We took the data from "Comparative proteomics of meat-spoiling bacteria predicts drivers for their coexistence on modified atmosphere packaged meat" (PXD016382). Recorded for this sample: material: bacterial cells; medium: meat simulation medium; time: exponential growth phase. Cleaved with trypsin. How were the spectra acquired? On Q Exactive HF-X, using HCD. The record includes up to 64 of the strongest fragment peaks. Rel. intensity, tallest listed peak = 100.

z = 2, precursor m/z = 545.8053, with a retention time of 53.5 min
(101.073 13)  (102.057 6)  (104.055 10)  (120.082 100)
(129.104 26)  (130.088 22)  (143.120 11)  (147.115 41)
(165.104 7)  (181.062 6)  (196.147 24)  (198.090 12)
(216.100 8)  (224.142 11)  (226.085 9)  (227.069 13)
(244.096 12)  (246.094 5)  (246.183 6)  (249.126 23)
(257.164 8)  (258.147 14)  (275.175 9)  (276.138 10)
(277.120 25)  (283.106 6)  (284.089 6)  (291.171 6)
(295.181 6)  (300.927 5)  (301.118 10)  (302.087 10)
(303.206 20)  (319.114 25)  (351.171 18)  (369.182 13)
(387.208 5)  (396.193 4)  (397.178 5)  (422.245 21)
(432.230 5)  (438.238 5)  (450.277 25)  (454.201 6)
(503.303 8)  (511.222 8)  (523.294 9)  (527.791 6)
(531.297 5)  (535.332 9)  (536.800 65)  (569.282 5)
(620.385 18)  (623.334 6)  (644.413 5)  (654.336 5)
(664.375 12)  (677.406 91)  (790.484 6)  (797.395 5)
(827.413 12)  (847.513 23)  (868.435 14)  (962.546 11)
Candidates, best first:
1) QDGLGGIFGVK, very strong, 99%
Modified residues: none | Calculated mass: 1089.5819 Da | Intensity explained: 59% | Bond coverage: 9 of 10 | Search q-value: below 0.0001 | Measured neutral mass: 1089.596 Da
Peak labels:
101.073: a1
120.082: immonium F
129.104: y1-H2O
130.088: y1-NH3
147.115: y1
216.100: a2
226.085: b2-H2O
227.069: b2-NH3
244.096: b2
246.183: y2
283.106: b3-H2O
284.089: b3-NH3
301.118: b3
303.206: y3
396.193: b4-H2O
397.178: b4-NH3
450.277: y4
454.201: b5-NH3
511.222: b6-NH3
536.800: precursor-H2O(2+)
620.385: y6
677.406: y7
790.484: y8
827.413: b9-H2O
847.513: y9
962.546: y10